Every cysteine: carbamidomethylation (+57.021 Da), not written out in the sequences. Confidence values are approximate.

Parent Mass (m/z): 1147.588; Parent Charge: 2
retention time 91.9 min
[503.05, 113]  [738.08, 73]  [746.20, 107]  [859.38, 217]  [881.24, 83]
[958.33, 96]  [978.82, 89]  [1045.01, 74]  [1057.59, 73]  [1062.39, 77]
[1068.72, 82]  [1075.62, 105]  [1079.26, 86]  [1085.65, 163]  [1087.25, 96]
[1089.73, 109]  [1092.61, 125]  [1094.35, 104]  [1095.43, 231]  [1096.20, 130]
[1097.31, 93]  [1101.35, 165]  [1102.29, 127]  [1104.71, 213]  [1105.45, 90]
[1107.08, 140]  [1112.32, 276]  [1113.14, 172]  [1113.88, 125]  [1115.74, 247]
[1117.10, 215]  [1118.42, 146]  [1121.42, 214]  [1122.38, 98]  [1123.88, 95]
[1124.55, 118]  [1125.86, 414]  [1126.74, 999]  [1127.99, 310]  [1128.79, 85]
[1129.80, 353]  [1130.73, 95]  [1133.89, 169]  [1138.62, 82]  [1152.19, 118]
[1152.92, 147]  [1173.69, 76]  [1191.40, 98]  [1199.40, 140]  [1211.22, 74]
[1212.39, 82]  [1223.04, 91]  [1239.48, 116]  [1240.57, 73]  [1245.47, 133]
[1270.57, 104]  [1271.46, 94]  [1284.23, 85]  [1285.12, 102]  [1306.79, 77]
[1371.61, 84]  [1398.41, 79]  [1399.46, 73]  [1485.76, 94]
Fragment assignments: 503.05 is y_4, 746.20 is y_6, 859.38 is y_7, 958.33 is y_8, 1270.57 is y_11, 1485.76 is y_13, 1095.43 is b_9, 1191.40 is b_10-NH3, 1138.62 is precursor-H2O^2, 1271.46 is y_11 M+1
Best match: (ac)-MFCLQSSQALQVLENSLRK 90%
Modified residues: acetylation on the N-terminus | Formula: C98H164N28O31S2 | Intensity explained: 13% | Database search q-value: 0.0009 | Precursor neutral mass: 2293.161 Da

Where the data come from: Recorded for this sample: material: liver. The enzyme used for digestion was trypsin. Fragment ions were generated by CID. Expect fragment mass errors of up to 0.5 m/z.